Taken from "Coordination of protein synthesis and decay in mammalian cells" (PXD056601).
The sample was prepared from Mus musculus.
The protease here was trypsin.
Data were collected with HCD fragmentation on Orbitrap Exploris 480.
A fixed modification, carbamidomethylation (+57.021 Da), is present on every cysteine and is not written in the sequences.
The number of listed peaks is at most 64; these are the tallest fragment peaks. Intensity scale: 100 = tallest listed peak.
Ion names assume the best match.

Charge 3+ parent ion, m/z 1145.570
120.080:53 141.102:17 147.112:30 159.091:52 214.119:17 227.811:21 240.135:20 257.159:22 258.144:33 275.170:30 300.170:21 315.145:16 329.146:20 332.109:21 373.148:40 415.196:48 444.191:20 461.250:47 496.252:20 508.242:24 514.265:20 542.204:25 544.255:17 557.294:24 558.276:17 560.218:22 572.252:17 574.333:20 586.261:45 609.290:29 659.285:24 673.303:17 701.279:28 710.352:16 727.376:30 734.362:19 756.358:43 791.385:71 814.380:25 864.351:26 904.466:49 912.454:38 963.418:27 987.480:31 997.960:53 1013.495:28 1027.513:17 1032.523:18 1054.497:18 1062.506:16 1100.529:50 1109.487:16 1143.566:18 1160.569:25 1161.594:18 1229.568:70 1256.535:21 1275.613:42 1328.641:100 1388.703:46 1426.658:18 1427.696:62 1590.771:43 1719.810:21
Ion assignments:
y1 +K	147.112
y2 +Q	275.170
y3 +W	461.250
y4 +L	574.333
y5 +C	734.362
y6 +G	791.385
y7 +L	904.466
y8 +Q	1032.523
y10 +DQ	1275.613
y11 +L	1388.703
y17^2+	987.480
b2 +IW	300.170
b3 +D	415.196
b4 +V	514.265
b6 +NV	727.376
b9 +NSV	1027.513
y2-H2O	257.159
y2-NH3	258.144
y9-NH3	1143.566
b4-H2O	496.252
b6-NH3	710.352
internal DVN	329.146
internal PMGSNV	586.261
imm(F)	120.080
imm(W)	159.091
Matches:
#1 IWDVNVNSVVSTFPMGSNVLDQQLGCLWQK	0.99
PTMs: only the fixed ones | Elemental formula: C153H236N40O46S2 | Explained intensity: 42% | Bond coverage: 16 of 29 | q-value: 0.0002 | From protein: WD repeat-containing protein 1 (Wdr1, O88342) | Organism: Mus musculus | Measured neutral mass: 3433.688 Da | Residues the ladder does not order: I1-W2, N5-V6, N7-V9, V10-F13, P14-V19, D21-Q22
Another precursor seems to contribute: WGEAGAEYVVESTGVFTTMEK, 2+, precursor 1146.03. Ions: b3 373.148, y4 508.242, y5 609.290, y6 756.358, b8 864.351, y8 912.454, b9 963.418, y9 1013.495, y10 1100.529, y11 1229.568, y12 1328.641, y13 1427.696, y14 1590.771, y15 1719.810